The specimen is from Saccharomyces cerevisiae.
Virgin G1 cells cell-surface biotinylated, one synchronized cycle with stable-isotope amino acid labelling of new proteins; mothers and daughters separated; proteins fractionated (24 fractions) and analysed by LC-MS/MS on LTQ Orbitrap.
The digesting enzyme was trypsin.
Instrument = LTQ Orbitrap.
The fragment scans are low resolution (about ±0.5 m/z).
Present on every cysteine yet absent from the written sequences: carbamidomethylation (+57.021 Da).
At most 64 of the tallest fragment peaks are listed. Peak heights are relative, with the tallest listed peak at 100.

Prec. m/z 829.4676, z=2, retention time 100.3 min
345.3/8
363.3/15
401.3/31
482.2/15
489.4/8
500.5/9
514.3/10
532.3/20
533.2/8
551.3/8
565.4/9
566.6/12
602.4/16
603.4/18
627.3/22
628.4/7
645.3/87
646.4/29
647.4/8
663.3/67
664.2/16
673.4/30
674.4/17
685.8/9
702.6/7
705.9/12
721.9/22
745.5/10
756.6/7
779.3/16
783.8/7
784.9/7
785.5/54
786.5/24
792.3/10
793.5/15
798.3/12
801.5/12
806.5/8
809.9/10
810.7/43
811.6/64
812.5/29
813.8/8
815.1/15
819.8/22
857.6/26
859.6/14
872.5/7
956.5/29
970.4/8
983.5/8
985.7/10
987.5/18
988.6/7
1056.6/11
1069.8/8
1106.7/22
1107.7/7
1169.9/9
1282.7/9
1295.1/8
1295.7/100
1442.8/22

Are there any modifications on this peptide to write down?
Negative.

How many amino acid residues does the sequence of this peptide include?
Residues: 15.

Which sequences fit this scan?
SKFPEIVALAIENAR (confident)

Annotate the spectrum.
345.3,b3-H2O
363.3,b3
401.3,b7^2
489.4,y4
602.4,y5
673.4,y6
702.6,b6
721.9,y13^2
801.5,b7
857.6,y8
872.5,b8
956.5,y9
985.7,b9
1056.6,b10
1069.8,y10
1169.9,b11
1295.7,y12
1442.8,y13

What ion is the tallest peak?
m/z 1295.7 corresponds to y12, i.e. the last 12 residues (PEIVALAIENAR), charge 1+.

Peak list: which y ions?
y4, y5, y6, y8, y9, y10, y12 and y13.